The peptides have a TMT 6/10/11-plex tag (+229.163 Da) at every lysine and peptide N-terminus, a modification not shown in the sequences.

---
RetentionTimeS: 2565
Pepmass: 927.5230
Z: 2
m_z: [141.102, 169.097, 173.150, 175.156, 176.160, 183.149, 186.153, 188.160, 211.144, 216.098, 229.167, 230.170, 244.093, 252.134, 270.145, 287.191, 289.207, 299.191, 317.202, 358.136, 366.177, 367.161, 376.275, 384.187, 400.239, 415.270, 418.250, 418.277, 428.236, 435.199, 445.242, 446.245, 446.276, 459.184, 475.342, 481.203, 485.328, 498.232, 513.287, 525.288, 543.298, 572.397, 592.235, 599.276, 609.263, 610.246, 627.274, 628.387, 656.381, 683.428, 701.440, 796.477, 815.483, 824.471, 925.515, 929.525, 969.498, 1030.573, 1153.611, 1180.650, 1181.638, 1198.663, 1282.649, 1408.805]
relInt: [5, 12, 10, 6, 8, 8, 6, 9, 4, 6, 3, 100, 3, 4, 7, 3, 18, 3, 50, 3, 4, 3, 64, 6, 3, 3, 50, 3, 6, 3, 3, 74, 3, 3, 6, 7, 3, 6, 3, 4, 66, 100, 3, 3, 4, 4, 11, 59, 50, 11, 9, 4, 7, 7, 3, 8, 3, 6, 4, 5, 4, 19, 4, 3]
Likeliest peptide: SEPIPATNNEPVK, high, 99%
PTMs: only the fixed ones
Elemental formula: C76[13C]8H138N18[15N]2O26
Calculated monoisotopic mass: 1853.0300 Da
Matched intensity: 89%
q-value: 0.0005
Order not fixed by the main ion series: P5-A6
Annotation: 376.275 is y1 | 475.342 is y2 | 572.397 is y3 | 701.440 is y4 | 815.483 is y5 | 929.525 is y6 | 1030.573 is y7 | 1198.663 is y9 | 1408.805 is y11 | 317.202 is b1 | 446.245 is b2 | 543.298 is b3 | 656.381 is b4 | 824.471 is b6 | 925.515 is b7 | 1153.611 is b9 | 1282.649 is b10 | 683.428 is y4-H2O | 1180.650 is y9-H2O | 1181.638 is y9-NH3 | 428.236 is b2-H2O | 525.288 is b3-H2O | 289.207 is a1 | 418.250 is a2 | 628.387 is a4 | 796.477 is a6 | 141.102 is internal PA-CO | 169.097 is internal PA | 183.149 is internal PI-CO | 211.144 is internal PI | 216.098 is internal TN | 244.093 is internal NE | 252.134 is internal PAT-H2O | 270.145 is internal PAT | 358.136 is internal NNE | 384.187 is internal PATN | 459.184 is internal TNNE | 498.232 is internal PATNN | 627.274 is internal PATNNE | 230.170 is cleaved tag

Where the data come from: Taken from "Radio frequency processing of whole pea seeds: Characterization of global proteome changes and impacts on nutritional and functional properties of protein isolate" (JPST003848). Organism(s): Lathyrus oleraceus subsp. oleraceus. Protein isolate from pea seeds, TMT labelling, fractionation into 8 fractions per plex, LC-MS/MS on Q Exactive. The proteins were cleaved with trypsin. Mass spectrometer: Q Exactive. Fragmentation method: HCD.